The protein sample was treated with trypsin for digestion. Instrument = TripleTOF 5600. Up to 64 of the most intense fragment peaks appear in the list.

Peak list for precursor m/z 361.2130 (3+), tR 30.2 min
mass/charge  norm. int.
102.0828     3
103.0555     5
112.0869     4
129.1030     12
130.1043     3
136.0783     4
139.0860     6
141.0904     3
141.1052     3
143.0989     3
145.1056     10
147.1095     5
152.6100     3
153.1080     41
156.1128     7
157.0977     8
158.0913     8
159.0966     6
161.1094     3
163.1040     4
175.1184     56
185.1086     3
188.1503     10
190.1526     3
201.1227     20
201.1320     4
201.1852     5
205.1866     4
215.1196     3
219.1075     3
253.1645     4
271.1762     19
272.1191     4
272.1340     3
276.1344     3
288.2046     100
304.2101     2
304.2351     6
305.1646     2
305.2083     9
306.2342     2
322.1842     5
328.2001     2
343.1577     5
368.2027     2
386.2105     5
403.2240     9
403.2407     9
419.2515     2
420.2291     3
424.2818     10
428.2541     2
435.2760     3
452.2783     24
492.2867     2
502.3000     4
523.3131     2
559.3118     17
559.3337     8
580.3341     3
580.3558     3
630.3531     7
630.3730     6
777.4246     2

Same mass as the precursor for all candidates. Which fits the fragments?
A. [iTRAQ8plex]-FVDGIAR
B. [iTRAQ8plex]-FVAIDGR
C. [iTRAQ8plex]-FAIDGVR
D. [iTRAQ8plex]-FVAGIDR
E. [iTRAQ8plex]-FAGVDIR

It's E: [iTRAQ8plex]-FAGVDIR. Matching the b and y ions to the spectrum gives 3 for A, 3 for B, 5 for C, 4 for D and 9 for E.

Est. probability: 0.99
Peak labels:
* 112.09 = imm. R-NH3
* 129.10 = internal-GV-CO
* 157.10 = internal-GV
* 158.09 = y1-NH3
* 175.12 = y1
* 271.18 = y2-NH3
* 288.20 = y2
* 305.21 = cleaved tag
* 343.16 = internal-AGVD
* 386.21 = y3-NH3
* 403.22 = y3
* 424.28 = a1
* 452.28 = b1
* 502.30 = y4
* 523.31 = b2
* 559.31 = y5
* 580.33 = b3
* 630.35 = y6